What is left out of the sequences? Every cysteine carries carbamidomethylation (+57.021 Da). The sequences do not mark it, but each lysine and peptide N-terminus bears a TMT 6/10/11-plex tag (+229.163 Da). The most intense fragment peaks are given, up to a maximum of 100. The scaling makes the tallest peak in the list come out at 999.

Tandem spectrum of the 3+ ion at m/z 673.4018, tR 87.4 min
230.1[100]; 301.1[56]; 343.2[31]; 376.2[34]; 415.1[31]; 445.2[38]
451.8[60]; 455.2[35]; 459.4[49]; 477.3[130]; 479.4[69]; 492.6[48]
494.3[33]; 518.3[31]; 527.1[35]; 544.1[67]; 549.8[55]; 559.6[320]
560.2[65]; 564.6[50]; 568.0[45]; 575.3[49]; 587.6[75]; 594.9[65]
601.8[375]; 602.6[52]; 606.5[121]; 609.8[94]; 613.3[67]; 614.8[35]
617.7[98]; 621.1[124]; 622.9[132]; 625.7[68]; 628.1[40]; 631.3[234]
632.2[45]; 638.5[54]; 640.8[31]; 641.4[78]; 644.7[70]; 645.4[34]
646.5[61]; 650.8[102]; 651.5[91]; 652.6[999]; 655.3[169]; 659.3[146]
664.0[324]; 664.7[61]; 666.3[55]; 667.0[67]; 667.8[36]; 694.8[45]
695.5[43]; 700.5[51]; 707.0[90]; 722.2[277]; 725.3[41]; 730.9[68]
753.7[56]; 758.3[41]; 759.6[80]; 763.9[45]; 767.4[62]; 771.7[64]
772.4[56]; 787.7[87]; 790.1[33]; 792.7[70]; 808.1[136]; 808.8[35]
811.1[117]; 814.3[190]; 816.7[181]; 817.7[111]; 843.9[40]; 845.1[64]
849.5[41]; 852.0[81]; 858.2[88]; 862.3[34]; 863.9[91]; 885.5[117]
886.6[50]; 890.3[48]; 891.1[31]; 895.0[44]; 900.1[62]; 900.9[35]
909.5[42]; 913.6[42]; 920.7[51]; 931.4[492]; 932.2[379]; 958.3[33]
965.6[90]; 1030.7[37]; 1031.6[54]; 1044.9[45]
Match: SQMPTAKPLETK
Estimated probability: 99%
Modifications: only the fixed ones | Calculated monoisotopic mass: 2017.1850 Da | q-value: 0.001 | Source protein: Transcription initiation factor TFIID subunit 3 (TAF3, Q5VWG9) | Species: Homo sapiens | Neutral mass: 2017.184 Da
Ion assignments:
| m/z | ion |
|---|---|
| 477.3 | y2 |
| 606.5 | y3 |
| 816.7 | y5 |
| 622.9 | y7²⁺ |
| 722.2 | y9²⁺ |
| 787.7 | y10²⁺ |
| 601.8 | b7²⁺ |
| 650.8 | b8²⁺ |
| 707.0 | b9²⁺ |
| 817.7 | y5 M+1 |

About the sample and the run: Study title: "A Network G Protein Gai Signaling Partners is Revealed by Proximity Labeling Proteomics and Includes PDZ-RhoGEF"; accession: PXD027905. The sample was taken from Homo sapiens. Proteolytic enzyme: trypsin. The spectra come from Orbitrap Fusion, and fragmentation was by CID. Fragment masses are of low resolution, good to about 0.5 m/z.